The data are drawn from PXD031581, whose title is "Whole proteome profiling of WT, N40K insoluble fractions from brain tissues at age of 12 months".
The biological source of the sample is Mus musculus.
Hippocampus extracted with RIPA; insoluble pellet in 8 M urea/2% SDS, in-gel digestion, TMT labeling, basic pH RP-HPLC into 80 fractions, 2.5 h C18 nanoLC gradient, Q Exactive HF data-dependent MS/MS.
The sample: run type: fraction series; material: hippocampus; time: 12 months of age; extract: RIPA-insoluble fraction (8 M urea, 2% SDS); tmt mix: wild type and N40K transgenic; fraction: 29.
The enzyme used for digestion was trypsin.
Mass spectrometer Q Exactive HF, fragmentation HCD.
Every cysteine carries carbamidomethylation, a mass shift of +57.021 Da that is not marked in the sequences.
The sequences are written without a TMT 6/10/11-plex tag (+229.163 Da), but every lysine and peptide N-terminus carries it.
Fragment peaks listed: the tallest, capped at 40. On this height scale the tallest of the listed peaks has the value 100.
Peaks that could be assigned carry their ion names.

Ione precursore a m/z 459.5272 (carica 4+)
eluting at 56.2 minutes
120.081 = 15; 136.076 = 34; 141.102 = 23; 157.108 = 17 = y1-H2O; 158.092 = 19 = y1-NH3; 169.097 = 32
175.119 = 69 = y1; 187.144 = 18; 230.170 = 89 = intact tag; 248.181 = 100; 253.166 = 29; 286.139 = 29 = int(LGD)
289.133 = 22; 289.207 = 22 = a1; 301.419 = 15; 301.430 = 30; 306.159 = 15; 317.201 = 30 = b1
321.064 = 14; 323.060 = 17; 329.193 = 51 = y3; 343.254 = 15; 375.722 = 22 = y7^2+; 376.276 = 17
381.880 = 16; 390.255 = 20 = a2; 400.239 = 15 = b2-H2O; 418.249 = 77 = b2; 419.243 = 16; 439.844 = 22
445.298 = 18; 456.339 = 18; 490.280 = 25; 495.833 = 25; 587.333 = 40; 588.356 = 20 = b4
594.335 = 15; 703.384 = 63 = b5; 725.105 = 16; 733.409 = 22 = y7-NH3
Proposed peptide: STLGDLLRPPARPGR
Assignment confidence: confident
Also possible: none
Modifications: only the fixed ones | Monoisotopic mass: 1834.0740 Da | Error: +3.1 ppm | Intensity explained: 48% | Cleavages seen: 7 of 14 | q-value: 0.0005 | Neutral mass: 1834.080 Da